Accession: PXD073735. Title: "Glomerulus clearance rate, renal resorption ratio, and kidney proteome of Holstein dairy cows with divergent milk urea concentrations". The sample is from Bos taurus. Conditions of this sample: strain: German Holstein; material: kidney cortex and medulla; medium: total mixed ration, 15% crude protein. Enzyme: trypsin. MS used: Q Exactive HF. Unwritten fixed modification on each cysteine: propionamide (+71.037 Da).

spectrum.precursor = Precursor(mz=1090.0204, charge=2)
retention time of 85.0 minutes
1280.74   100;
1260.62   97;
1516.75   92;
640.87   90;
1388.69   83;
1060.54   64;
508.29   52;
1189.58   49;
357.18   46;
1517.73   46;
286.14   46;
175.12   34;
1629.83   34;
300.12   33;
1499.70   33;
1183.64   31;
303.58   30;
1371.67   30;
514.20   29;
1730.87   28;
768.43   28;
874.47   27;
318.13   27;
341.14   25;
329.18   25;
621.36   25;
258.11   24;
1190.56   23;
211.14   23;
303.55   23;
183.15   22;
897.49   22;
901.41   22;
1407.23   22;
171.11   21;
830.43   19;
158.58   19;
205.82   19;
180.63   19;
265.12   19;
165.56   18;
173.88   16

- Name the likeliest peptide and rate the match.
  ESTMTLQQAEYEFLSFVR
Estimated probability: 99%

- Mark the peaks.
  175.12: y1 +R, 508.29: y4 +SFV, 621.36: y5 +L, 768.43: y6 +F, 897.49: y7 +E, 1060.54: y8 +Y, 1189.58: y9 +E, 1260.62: y10 +A, 1388.69: y11 +Q, 1516.75: y12 +Q, 1629.83: y13 +L, 1730.87: y14 +T, 318.13: b3 +EST, 1371.67: y11-NH3, 1499.70: y12-NH3, 300.12: b3-H2O, 901.41: b8-H2O

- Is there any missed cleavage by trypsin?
  No missed cleavages.

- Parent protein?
  Oligoribonuclease, mitochondrial (REXO2, A2VE52), residues 112 to 129.

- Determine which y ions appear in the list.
  y1, y4, y5, y6, y7, y8, y9, y10, y11, y12, y13 and y14.